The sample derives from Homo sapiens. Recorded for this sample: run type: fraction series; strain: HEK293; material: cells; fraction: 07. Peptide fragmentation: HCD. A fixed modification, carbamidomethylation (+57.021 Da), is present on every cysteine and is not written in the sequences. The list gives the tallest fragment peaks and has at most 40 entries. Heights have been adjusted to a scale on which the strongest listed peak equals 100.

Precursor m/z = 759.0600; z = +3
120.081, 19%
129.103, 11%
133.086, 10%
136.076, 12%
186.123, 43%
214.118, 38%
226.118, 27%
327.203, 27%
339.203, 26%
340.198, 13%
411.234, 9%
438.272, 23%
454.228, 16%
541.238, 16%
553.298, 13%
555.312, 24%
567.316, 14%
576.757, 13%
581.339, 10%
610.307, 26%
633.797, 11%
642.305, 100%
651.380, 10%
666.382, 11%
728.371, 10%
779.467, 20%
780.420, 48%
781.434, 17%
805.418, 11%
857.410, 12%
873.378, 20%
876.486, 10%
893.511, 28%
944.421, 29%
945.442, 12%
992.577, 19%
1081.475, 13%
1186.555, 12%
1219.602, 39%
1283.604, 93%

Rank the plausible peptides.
{"NVLLDPQLVPGGGASEM[Oxidation]AVAHAL": "confident, 99%"}

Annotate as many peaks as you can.
mz,ion
340.198,y(3)
411.234,y(4)
581.339,y(6)
728.371,y(7)
857.410,y(8)
1186.555,y(13)
1283.604,y(14)
642.305,y(14)^2
214.118,b(2)
327.203,b(3)
555.312,b(5)
780.420,b(7)
893.511,b(8)
992.577,b(9)
1219.602,y(14)-CH4SO
610.307,y(14)-CH4SO^2
876.486,b(8)-NH3
186.123,a(2)
226.118,internal PQ
339.203,internal PQL
438.272,internal PQLV
454.228,internal LDPQ

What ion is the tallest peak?
m/z 642.305 is y(14)^2: the last 14 residues (PGGGASEMAVAHAL), charge 2+.

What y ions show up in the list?
y3, y4, y6, y7, y8, y13 and y14.